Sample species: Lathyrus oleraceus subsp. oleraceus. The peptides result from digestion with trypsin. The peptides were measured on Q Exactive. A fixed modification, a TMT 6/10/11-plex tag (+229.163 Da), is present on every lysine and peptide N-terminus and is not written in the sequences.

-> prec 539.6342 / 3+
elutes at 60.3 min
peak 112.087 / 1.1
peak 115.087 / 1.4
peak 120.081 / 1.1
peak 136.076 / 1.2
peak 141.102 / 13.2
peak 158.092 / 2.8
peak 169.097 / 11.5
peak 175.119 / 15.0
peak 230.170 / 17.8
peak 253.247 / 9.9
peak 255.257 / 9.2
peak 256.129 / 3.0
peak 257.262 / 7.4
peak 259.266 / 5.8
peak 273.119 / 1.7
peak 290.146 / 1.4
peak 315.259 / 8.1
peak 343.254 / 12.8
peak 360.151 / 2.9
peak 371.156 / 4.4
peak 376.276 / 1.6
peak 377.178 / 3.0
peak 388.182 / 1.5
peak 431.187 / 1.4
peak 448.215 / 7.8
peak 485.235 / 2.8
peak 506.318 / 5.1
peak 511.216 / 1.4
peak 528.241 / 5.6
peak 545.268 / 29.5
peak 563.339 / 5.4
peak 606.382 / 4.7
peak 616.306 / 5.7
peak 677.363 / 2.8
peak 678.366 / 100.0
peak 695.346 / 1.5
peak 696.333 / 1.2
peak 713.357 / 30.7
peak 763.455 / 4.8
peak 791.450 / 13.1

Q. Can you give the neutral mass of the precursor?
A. 1615.881 Da, obtained as 3 × (m/z − 1.00728).

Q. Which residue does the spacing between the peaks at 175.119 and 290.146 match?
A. Gap: 115.027 | Match: aspartate (D) | Residue mass: 115.027

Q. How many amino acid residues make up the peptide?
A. 13 residues long.

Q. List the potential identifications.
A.
1. IYGDIIPAPASDR	very high

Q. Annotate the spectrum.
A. [(175.119, "y1"), (290.146, "y2"), (377.178, "y3"), (448.215, "y4"), (545.268, "y5"), (616.306, "y6"), (713.357, "y7"), (343.254, "b1"), (506.318, "b2"), (563.339, "b3"), (678.366, "b4"), (791.450, "b5"), (158.092, "y1-NH3"), (273.119, "y2-NH3"), (360.151, "y3-NH3"), (431.187, "y4-NH3"), (528.241, "y5-NH3"), (695.346, "y7-H2O"), (696.333, "y7-NH3"), (315.259, "a1"), (763.455, "a5"), (141.102, "int(PA-CO)"), (169.097, "int(PA)"), (256.129, "int(PAS)"), (371.156, "int(PASD)"), (112.087, "imm R-NH3"), (136.076, "imm Y"), (230.170, "whole tag")]

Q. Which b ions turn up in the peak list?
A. b1, b2, b3, b4 and b5.

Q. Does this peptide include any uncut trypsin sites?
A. None.